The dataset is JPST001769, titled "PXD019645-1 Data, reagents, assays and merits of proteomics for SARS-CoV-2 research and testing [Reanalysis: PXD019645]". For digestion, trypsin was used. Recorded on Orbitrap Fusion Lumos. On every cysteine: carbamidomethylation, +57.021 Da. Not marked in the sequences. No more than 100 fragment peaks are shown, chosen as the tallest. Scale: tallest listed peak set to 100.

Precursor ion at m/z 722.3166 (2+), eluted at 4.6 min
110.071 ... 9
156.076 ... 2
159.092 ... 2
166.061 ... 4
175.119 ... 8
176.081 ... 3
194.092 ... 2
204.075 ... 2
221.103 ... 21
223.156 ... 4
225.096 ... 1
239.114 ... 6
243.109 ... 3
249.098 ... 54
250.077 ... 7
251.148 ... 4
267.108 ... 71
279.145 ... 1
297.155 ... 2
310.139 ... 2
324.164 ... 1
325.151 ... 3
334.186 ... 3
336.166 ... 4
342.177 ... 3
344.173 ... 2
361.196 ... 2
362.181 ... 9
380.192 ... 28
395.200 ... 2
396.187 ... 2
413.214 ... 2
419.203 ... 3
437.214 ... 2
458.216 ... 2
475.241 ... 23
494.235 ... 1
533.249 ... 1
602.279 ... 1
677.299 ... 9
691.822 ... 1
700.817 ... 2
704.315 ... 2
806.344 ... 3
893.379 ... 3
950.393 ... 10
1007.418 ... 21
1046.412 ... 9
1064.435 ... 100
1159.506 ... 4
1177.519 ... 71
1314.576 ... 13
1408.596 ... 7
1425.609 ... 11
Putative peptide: EHLGGGSESDNWR
Probability correct: 0.99
Molecular formula: C59H86N20O23 | Theoretical neutral mass: 1442.6175 Da | Order not fixed by the main ion series: S9-D10
Peak assignments: 110.071 -> imm. H, 159.092 -> imm. W, 175.119 -> y1, 223.156 -> internal-HL-CO, 239.114 -> a2, 249.098 -> b2-H2O, 251.148 -> internal-HL, 267.108 -> b2, 344.173 -> y2-NH3, 361.196 -> y2, 362.181 -> b3-H2O, 380.192 -> b3, 419.203 -> b4-H2O, 437.214 -> b4, 458.216 -> y3-NH3, 475.241 -> y3, 494.235 -> b5, 533.249 -> b6-H2O, 677.299 -> y5, 806.344 -> y6, 893.379 -> y7, 950.393 -> y8, 1007.418 -> y9, 1064.435 -> y10, 1159.506 -> y11-H2O, 1177.519 -> y11, 1314.576 -> y12